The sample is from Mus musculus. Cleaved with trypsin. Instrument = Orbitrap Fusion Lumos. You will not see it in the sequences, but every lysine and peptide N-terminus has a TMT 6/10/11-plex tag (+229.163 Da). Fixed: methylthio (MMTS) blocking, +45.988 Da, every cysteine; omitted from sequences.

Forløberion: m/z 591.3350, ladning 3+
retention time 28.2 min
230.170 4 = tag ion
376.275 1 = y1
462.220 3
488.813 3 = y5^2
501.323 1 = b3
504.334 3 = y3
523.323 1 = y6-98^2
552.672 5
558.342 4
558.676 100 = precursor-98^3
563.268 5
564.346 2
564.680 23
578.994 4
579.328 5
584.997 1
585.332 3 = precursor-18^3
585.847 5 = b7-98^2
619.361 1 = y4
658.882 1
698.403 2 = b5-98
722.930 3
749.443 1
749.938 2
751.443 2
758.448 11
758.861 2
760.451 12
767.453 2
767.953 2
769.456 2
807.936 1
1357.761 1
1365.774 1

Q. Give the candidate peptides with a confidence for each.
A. GTIQS[Phospho]KDAGK [0.99]

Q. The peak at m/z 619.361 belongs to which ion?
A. The peak at m/z 619.361 belongs to y4, i.e. the last 4 residues (DAGK), charge 1+.

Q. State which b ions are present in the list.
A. b3.